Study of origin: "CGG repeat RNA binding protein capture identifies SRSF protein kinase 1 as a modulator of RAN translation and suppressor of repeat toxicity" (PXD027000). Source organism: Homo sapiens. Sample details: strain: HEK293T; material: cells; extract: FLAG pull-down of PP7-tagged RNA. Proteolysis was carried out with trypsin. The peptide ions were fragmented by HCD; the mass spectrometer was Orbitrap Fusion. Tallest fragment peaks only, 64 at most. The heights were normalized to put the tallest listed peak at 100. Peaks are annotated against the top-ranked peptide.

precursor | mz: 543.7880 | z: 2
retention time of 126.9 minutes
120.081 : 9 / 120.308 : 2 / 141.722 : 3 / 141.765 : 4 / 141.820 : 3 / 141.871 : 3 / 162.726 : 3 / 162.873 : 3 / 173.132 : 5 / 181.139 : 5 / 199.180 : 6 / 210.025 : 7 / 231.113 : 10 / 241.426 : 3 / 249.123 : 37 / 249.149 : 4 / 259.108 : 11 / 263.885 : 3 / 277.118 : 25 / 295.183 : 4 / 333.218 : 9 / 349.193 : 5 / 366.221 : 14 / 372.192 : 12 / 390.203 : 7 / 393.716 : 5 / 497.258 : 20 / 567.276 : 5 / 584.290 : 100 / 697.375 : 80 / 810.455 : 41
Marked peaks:
| m/z | ion |
|---|---|
| 181.139 | y1 +R[+6.0201] |
| 295.183 | y2 +N |
| 366.221 | y3 +A |
| 497.258 | y4 +M |
| 584.290 | y5 +S |
| 697.375 | y6 +L |
| 349.193 | y6++ |
| 810.455 | y7 +L |
| 277.118 | b2 +EF |
| 390.203 | b3 +L |
| 259.108 | b2-H2O |
| 372.192 | b3-H2O |
| 249.123 | a2 |
| 120.081 | Imm-F |
Best candidate: EFLLSMANR[+6.0201] - very strong
Modifications: a heavy SILAC label on R9
Calculated monoisotopic mass: 1085.5635 Da
Mass error: -1.9 ppm
Intensity explained: 82%
Backbone bonds with an ion: 7 of 8
Protein: Peptidyl-prolyl cis-trans isomerase G (PPIG, Q13427)
Protein's organism: Homo sapiens
Neutral mass: 1085.561 Da
Stretches of unproven order: E1-F2